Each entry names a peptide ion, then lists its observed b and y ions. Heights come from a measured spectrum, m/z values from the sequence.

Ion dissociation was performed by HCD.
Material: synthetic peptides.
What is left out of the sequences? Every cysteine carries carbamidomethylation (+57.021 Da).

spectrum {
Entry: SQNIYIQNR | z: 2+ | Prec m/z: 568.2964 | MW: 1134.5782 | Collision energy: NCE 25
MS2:
productMz=175.12, y=0.017, ion=y1
productMz=216.10, y=0.504, ion=b2
productMz=289.16, y=0.058, ion=y2
productMz=330.14, y=0.301, ion=b3
productMz=417.22, y=0.182, ion=y3
productMz=443.22, y=0.203, ion=b4
productMz=460.75, y=0.013, ion=y7++
productMz=524.78, y=0.016, ion=y8++
productMz=530.30, y=0.282, ion=y4
productMz=606.29, y=0.048, ion=b5
productMz=693.37, y=1.000, ion=y5
productMz=719.37, y=0.026, ion=b6
productMz=806.45, y=0.236, ion=y6
productMz=847.43, y=0.006, ion=b7
productMz=920.49, y=0.764, ion=y7
}

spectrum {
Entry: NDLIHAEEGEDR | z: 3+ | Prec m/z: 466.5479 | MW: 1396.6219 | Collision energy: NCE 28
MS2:
productMz=175.12, y=0.154, ion=y1
productMz=230.08, y=0.190, ion=b2
productMz=238.61, y=0.030, ion=y4++
productMz=290.15, y=0.237, ion=y2
productMz=303.13, y=0.013, ion=y5++
productMz=343.16, y=0.078, ion=b3
productMz=403.17, y=0.022, ion=y7++
productMz=419.19, y=0.086, ion=y3
productMz=471.70, y=1.000, ion=y8++
productMz=476.21, y=0.445, ion=y4
productMz=528.24, y=0.728, ion=y9++
productMz=584.78, y=0.309, ion=y10++
productMz=593.30, y=0.019, ion=b5
productMz=605.25, y=0.280, ion=y5
productMz=642.30, y=0.353, ion=y11++
productMz=734.30, y=0.201, ion=y6
productMz=805.33, y=0.510, ion=y7
productMz=942.39, y=0.152, ion=y8
}

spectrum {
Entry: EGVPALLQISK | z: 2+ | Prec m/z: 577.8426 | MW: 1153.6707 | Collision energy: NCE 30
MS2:
productMz=147.11, y=0.086, ion=y1
productMz=187.07, y=0.272, ion=b2
productMz=234.14, y=0.045, ion=y2
productMz=286.14, y=0.101, ion=b3
productMz=347.23, y=0.026, ion=y3
productMz=435.28, y=1.000, ion=y8++
productMz=475.29, y=0.068, ion=y4
productMz=484.81, y=0.018, ion=y9++
productMz=588.37, y=0.110, ion=y5
productMz=701.46, y=0.139, ion=y6
productMz=772.49, y=0.117, ion=y7
productMz=869.55, y=0.601, ion=y8
}

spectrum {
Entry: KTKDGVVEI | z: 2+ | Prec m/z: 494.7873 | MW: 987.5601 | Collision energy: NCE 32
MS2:
productMz=132.10, y=0.668, ion=y1
productMz=230.15, y=0.099, ion=b2
productMz=261.14, y=0.198, ion=y2
productMz=315.18, y=0.070, ion=b6++
productMz=358.24, y=0.089, ion=b3
productMz=360.21, y=0.058, ion=y3
productMz=364.72, y=0.135, ion=b7++
productMz=429.24, y=0.271, ion=b8++
productMz=473.27, y=0.148, ion=b4
productMz=530.29, y=0.078, ion=b5
productMz=629.36, y=0.775, ion=b6
productMz=728.43, y=1.000, ion=b7
productMz=759.42, y=0.210, ion=y7
productMz=857.47, y=0.602, ion=b8
productMz=860.47, y=0.237, ion=y8
}

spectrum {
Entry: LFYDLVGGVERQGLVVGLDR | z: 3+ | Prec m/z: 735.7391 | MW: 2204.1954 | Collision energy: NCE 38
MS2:
productMz=175.12, y=1.000, ion=y1
productMz=261.16, y=0.472, ion=b2
productMz=280.16, y=0.236, ion=y5++
productMz=290.15, y=0.034, ion=y2
productMz=460.25, y=0.200, ion=y4
productMz=539.25, y=0.098, ion=b4
productMz=556.83, y=0.142, ion=y10++
productMz=559.32, y=0.152, ion=y5
productMz=621.35, y=0.031, ion=y11++
productMz=658.39, y=0.137, ion=y6
productMz=699.40, y=0.206, ion=y13++
productMz=727.91, y=0.970, ion=y14++
productMz=771.47, y=0.120, ion=y7
productMz=777.44, y=0.603, ion=y15++
productMz=828.49, y=0.168, ion=y8
productMz=833.98, y=0.648, ion=y16++
productMz=891.50, y=0.516, ion=y17++
productMz=956.55, y=0.131, ion=y9
productMz=973.03, y=0.667, ion=y18++
productMz=1046.56, y=0.164, ion=y19++
}

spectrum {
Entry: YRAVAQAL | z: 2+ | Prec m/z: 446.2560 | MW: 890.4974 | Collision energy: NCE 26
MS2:
productMz=132.10, y=0.451, ion=y1
productMz=203.14, y=0.376, ion=y2
productMz=281.16, y=0.049, ion=b5++
productMz=320.17, y=0.022, ion=b2
productMz=331.20, y=0.126, ion=y3
productMz=345.19, y=0.177, ion=b6++
productMz=380.71, y=0.096, ion=b7++
productMz=391.21, y=0.022, ion=b3
productMz=490.28, y=0.132, ion=b4
productMz=561.31, y=0.323, ion=b5
productMz=689.37, y=1.000, ion=b6
productMz=760.41, y=0.651, ion=b7
}

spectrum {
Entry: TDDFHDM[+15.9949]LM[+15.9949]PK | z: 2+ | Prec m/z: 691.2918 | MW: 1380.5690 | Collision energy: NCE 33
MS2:
productMz=147.11, y=0.186, ion=y1
productMz=217.08, y=0.236, ion=b2
productMz=244.17, y=1.000, ion=y2
productMz=332.11, y=0.600, ion=b3
productMz=391.20, y=0.122, ion=y3
productMz=439.65, y=0.044, ion=b7++
productMz=452.21, y=0.229, ion=y7++
productMz=479.18, y=0.026, ion=b4
productMz=504.29, y=0.060, ion=y4
productMz=525.74, y=0.134, ion=y8++
productMz=583.25, y=0.066, ion=y9++
productMz=616.24, y=0.162, ion=b5
productMz=640.77, y=0.044, ion=y10++
productMz=651.32, y=0.059, ion=y5
productMz=731.26, y=0.268, ion=b6
productMz=766.35, y=0.167, ion=y6
productMz=878.30, y=0.224, ion=b7
productMz=903.41, y=0.129, ion=y7
productMz=991.38, y=0.182, ion=b8
productMz=1050.47, y=0.025, ion=y8
productMz=1138.42, y=0.086, ion=b9
}

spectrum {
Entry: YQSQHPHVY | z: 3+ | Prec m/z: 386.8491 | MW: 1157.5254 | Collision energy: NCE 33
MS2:
productMz=182.08, y=1.000, ion=y1
productMz=281.15, y=0.360, ion=y2
productMz=292.13, y=0.368, ion=b2
productMz=322.64, y=0.018, ion=b5++
productMz=326.66, y=0.191, ion=y5++
productMz=379.16, y=0.062, ion=b3
productMz=390.69, y=0.019, ion=y6++
productMz=418.21, y=0.514, ion=y3
productMz=434.21, y=0.115, ion=y7++
productMz=439.70, y=0.082, ion=b7++
productMz=489.23, y=0.177, ion=b8++
productMz=498.24, y=0.029, ion=y8++
productMz=507.22, y=0.031, ion=b4
productMz=515.26, y=0.812, ion=y4
productMz=644.28, y=0.068, ion=b5
productMz=652.32, y=0.090, ion=y5
productMz=867.41, y=0.055, ion=y7
productMz=878.39, y=0.041, ion=b7
}

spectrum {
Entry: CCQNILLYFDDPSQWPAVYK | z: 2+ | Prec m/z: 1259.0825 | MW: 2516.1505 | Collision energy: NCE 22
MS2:
productMz=310.18, y=0.420, ion=y2
productMz=409.24, y=0.048, ion=y3
productMz=449.13, y=0.053, ion=b3
productMz=563.17, y=0.146, ion=b4
productMz=577.33, y=0.877, ion=y5
productMz=676.25, y=0.590, ion=b5
productMz=763.41, y=0.264, ion=y6
productMz=789.34, y=0.510, ion=b6
productMz=891.47, y=0.043, ion=y7
productMz=902.42, y=0.709, ion=b7
productMz=1065.49, y=0.603, ion=b8
productMz=1075.56, y=0.514, ion=y9
productMz=1190.58, y=0.226, ion=y10
productMz=1212.55, y=0.223, ion=b9
productMz=1305.61, y=0.439, ion=y11
productMz=1327.58, y=0.130, ion=b10
productMz=1442.61, y=0.239, ion=b11
productMz=1452.68, y=0.977, ion=y12
productMz=1615.74, y=1.000, ion=y13
productMz=1728.83, y=0.465, ion=y14
productMz=1754.75, y=0.123, ion=b14
productMz=1841.91, y=0.487, ion=y15
productMz=1940.83, y=0.231, ion=b15
}

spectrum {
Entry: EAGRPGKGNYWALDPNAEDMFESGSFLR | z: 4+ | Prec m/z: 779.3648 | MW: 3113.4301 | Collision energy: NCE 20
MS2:
productMz=175.12, y=0.130, ion=y1
productMz=201.09, y=0.037, ion=b2
productMz=288.20, y=0.094, ion=y2
productMz=414.21, y=0.061, ion=b4
productMz=435.27, y=0.109, ion=y3
productMz=471.74, y=0.129, ion=y8++
productMz=522.30, y=0.132, ion=y4
productMz=537.26, y=0.067, ion=y9++
productMz=576.28, y=0.119, ion=b16+++
productMz=579.32, y=0.559, ion=y5
productMz=599.96, y=0.287, ion=b17+++
productMz=608.80, y=0.032, ion=b11++
productMz=642.97, y=0.045, ion=b18+++
productMz=644.32, y=0.070, ion=b12++
productMz=666.36, y=0.924, ion=y6
productMz=681.32, y=0.318, ion=b19+++
productMz=700.86, y=0.178, ion=b13++
productMz=725.00, y=0.061, ion=b20+++
productMz=758.37, y=0.638, ion=b14++
productMz=795.40, y=0.874, ion=y7
productMz=800.36, y=0.081, ion=y14++
productMz=806.90, y=0.037, ion=b15++
productMz=817.03, y=0.115, ion=b22+++
productMz=846.04, y=0.057, ion=b23+++
productMz=863.92, y=0.345, ion=b16++
productMz=867.44, y=0.031, ion=b9
productMz=894.06, y=0.036, ion=b25+++
productMz=899.44, y=0.341, ion=b17++
productMz=942.47, y=0.646, ion=y8
productMz=963.96, y=0.229, ion=b18++
productMz=1021.47, y=1.000, ion=b19++
productMz=1030.51, y=0.033, ion=b10
productMz=1073.51, y=0.138, ion=y9
productMz=1086.99, y=0.721, ion=b20++
productMz=1160.53, y=0.092, ion=b21++
productMz=1188.54, y=0.174, ion=y10
productMz=1317.58, y=0.041, ion=y11
productMz=1515.73, y=0.030, ion=b14
}